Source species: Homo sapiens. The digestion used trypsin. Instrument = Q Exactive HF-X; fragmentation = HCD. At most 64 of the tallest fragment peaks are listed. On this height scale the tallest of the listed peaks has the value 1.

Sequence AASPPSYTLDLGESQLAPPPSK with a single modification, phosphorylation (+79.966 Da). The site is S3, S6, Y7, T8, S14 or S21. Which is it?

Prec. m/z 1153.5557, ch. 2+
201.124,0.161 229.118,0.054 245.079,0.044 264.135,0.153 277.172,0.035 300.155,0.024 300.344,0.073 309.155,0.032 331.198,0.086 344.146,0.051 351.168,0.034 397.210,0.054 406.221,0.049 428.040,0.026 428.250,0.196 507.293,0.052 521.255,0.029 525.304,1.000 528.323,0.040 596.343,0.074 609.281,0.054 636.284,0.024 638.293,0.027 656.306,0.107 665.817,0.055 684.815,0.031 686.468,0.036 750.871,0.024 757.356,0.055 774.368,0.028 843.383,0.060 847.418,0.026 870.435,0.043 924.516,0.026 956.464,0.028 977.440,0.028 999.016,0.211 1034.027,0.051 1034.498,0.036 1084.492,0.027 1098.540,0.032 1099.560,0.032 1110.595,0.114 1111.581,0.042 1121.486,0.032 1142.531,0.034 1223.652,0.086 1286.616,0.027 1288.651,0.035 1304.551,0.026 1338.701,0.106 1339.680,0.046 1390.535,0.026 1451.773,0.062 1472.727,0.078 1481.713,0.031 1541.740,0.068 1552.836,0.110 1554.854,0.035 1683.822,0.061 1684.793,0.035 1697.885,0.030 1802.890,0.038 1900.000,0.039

Evidence: y19(2+) at 999.016, y17 at 1802.890 and y18 at 1900.000. Fits S3. Does not fit S6. The observation of y19(2+) at 999.016, y17 at 1802.890 and y18 at 1900.000 is consistent with S3 and inconsistent with Y7. y19(2+) at 999.016, y15 at 1552.836 and y18 at 1900.000 will fit S3 but will not fit T8. Site: S3. Peptide: AAS(+79.97)PPSYTLDLGESQLAPPPSK.

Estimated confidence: firm
Peak annotations: 525.304 = y5; 999.016 = y19(2+); 428.250 = y4; 201.124 = int LD-CO; 1110.595 = y11; 1552.836 = y15; 656.306 = b7-H3PO4; 1338.701 = y13; 331.198 = y3; 1223.652 = y12; 596.343 = y6; 1451.773 = y14; 1683.822 = b17-H3PO4; 757.356 = b8-H3PO4; 229.118 = int LD; 507.293 = y5-H2O; 870.435 = b9-H3PO4; 1900.000 = y18; 1802.890 = y17; 309.155 = b4-H3PO4; 1098.540 = b11-H3PO4; 1697.885 = y16-H2O; 924.516 = y9; 300.155 = int LGE